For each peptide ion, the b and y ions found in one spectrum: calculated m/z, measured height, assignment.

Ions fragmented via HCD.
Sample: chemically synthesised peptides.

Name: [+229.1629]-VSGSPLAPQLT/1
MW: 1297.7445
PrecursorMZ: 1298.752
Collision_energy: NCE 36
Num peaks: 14
329.2386 29 b1
361.2082 1 y3
416.2707 19 b2
458.2609 13 y4
473.2921 28 b3
529.2980 3 y5
560.3242 94 b4
657.3769 9 b5
739.4349 2 y7
770.4610 100 b6
841.4981 49 b7
938.5508 1 b8
1066.6094 6 b9
1179.6935 1 b10

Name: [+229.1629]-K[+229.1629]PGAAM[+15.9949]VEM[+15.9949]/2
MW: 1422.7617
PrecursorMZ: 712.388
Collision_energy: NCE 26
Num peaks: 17
166.0532 14 y1
295.0958 7 y2
394.1642 4 y3
406.7733 3 b4(2+)
442.2919 3 b5(2+)
515.8096 18 b6(2+)
541.1996 2 y4
565.3438 38 b7(2+)
587.4281 50 b1
629.8651 100 b8(2+)
683.2739 2 y6
812.5394 6 b4
837.3481 35 y8
883.5765 7 b5
1030.6119 10 b6
1129.6804 13 b7
1258.7230 7 b8

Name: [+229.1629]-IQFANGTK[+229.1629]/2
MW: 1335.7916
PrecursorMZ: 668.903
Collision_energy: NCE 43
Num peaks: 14
343.2543 100 b1
376.2757 47 y1
471.3128 79 b2
477.3234 14 y2
534.3448 31 y3
618.3813 27 b3
648.3878 22 y4
689.4184 16 b4
719.4249 22 y5
803.4613 10 b5
860.4828 6 b6
866.4933 14 y6
961.5305 4 b7
994.5519 11 y7

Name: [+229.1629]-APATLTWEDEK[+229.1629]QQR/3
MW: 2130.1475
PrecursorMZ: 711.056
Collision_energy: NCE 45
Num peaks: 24
175.1190 50 y1
301.2073 100 b1
303.1775 10 y2
394.7506 9 y4(2+)
398.2601 10 b2
431.2361 11 y3
459.2719 16 y5(2+)
469.2972 43 b3
516.7854 6 y6(2+)
570.3448 58 b4
581.3067 2 y7(2+)
674.3464 4 y8(2+)
683.4290 19 b5
724.8702 4 y9(2+)
781.4122 2 y10(2+)
784.4766 17 b6
788.4940 10 y4
831.9361 2 y11(2+)
915.9810 4 y13(2+)
917.5366 24 y5
1032.5636 10 y6
1161.6061 9 y7
1347.6854 9 y8
1448.7332 10 y9

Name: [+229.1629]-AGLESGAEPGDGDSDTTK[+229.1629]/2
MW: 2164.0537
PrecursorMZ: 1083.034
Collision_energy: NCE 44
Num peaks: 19
301.2073 54 b1
358.2288 100 b2
376.2757 50 y1
471.3128 61 b3
477.3234 29 y2
578.3711 47 y3
600.3555 62 b4
687.3875 32 b5
693.3980 8 y4
744.4089 67 b6
780.4301 21 y5
815.4460 37 b7
895.4570 2 y6
944.4886 22 b8
952.4785 15 y7
1041.5414 1 b9
1124.5269 3 y9
1213.5898 3 b11
1221.5796 13 y10

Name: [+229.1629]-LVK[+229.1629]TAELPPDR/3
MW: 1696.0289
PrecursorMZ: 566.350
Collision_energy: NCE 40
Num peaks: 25
175.1190 98 y1
242.6293 1 y4(2+)
290.1459 2 y2
343.2543 26 b1
387.1987 6 y3
400.2939 9 b3(2+)
442.3227 13 b2
450.8178 12 b4(2+)
484.2514 32 y4
486.3363 24 b5(2+)
550.8576 100 b6(2+)
597.3355 24 y5
607.3997 32 b7(2+)
628.3640 9 y9(2+)
655.9260 2 b8(2+)
677.8983 13 y10(2+)
726.3781 6 y6
761.9659 11 b10(2+)
797.4152 9 y7
799.5806 2 b3
898.4629 12 y8
971.6653 2 b5
1100.7080 9 b6
1213.7920 3 b7
1255.7208 1 y9

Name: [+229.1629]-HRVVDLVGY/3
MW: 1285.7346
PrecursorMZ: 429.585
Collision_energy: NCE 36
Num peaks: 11
182.0812 17 y1
239.1026 8 y2
262.1688 2 b2(2+)
311.7030 1 b3(2+)
361.2372 2 b4(2+)
418.7506 100 b5(2+)
475.2927 10 b6(2+)
524.8269 3 b7(2+)
553.3376 2 b8(2+)
836.4940 11 b5
949.5781 3 b6

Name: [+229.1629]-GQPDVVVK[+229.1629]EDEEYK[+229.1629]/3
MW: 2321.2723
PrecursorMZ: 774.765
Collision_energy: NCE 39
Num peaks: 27
287.1917 47 b1
376.2757 39 y1
415.2502 100 b2
512.3030 2 b3
539.3391 32 y2
627.3300 66 b4
641.4002 13 b8(2+)
668.3817 18 y3
699.8795 12 y7(2+)
705.9215 10 b9(2+)
726.3984 25 b5
749.4137 13 y8(2+)
763.4349 39 b10(2+)
797.4243 36 y4
798.9479 9 y9(2+)
825.4668 23 b6
827.9562 9 b11(2+)
848.4821 22 y10(2+)
892.4775 12 b12(2+)
905.9955 2 y11(2+)
912.4512 15 y5
924.5352 11 b7
954.5220 27 y12(2+)
974.0092 4 b13(2+)
1041.4938 13 y6
1398.7517 4 y7
1497.8201 3 y8

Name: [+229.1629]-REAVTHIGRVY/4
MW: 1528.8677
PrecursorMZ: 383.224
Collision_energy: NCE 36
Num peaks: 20
182.0812 4 y1
193.6393 5 b1(2+)
258.1606 14 b2(2+)
281.1496 7 y2
293.6791 24 b3(2+)
308.5135 3 b6(3+)
343.2133 18 b4(2+)
372.7112 3 y6(2+)
386.2713 4 b1
393.7372 28 b5(2+)
437.2507 3 y3
462.2667 14 b6(2+)
494.2722 100 y4
515.3139 3 b2
547.3194 3 b8(2+)
586.3510 10 b3
607.3562 56 y5
685.4194 13 b4
744.4152 5 y6
786.4671 14 b5